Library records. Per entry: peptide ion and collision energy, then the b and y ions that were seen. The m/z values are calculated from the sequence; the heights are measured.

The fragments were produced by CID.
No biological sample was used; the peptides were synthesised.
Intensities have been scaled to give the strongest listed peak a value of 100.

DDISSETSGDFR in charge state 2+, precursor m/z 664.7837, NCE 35
Mz 231.06 Int 4 (b2)
Mz 322.19 Int 34 (y2)
Mz 341.66 Int 1 (y6²⁺)
Mz 344.15 Int 22 (b3)
Mz 406.18 Int 2 (y7²⁺)
Mz 431.18 Int 19 (b4)
Mz 437.21 Int 10 (y3)
Mz 449.70 Int 2 (y8²⁺)
Mz 493.21 Int 4 (y9²⁺)
Mz 494.24 Int 36 (y4)
Mz 518.21 Int 23 (b5)
Mz 549.76 Int 53 (y10²⁺)
Mz 581.27 Int 40 (y5)
Mz 607.27 Int 23 (y11²⁺)
Mz 647.25 Int 72 (b6)
Mz 682.32 Int 65 (y6)
Mz 748.30 Int 18 (b7)
Mz 811.36 Int 30 (y7)
Mz 835.33 Int 12 (b8)
Mz 892.35 Int 5 (b9)
Mz 898.39 Int 51 (y8)
Mz 985.42 Int 100 (y9)
Mz 1007.38 Int 18 (b10)
Mz 1098.51 Int 4 (y10)
Mz 1154.45 Int 14 (b11)